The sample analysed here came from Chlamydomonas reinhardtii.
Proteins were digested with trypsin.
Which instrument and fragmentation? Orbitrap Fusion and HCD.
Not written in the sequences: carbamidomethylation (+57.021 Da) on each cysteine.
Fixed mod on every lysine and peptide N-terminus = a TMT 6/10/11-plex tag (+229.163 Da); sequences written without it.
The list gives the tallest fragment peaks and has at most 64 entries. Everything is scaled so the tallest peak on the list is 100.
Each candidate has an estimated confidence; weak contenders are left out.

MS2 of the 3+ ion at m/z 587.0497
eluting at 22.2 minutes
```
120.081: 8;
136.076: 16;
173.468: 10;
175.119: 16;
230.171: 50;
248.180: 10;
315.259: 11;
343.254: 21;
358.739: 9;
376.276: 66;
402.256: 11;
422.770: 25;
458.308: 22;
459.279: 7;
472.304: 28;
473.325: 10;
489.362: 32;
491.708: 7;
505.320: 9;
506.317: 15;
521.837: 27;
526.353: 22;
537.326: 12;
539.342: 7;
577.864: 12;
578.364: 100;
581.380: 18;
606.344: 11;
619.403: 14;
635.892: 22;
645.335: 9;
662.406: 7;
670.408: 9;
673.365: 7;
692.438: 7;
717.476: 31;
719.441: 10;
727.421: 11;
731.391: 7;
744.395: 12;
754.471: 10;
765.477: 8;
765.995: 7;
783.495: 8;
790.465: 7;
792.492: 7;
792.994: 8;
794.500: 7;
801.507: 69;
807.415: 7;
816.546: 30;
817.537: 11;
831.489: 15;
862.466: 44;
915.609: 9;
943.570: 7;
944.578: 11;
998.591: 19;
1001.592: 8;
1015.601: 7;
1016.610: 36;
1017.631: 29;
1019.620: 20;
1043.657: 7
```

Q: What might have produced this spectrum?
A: KEQVVEVLK (prob. 99%)

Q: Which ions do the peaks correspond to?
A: 376.28 -> y1, 230.17 -> whole tag, 489.36 -> y2, 717.48 -> y4, 816.55 -> y5, 472.30 -> b4²⁺, 521.84 -> b5²⁺, 422.77 -> b3²⁺, 635.89 -> b7²⁺, 458.31 -> y6²⁺, 581.38 -> parent-NH3³⁺, 915.61 -> y6, 358.74 -> b2²⁺, 692.44 -> b8²⁺, 1043.66 -> y7

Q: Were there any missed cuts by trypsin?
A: 1 (after K1).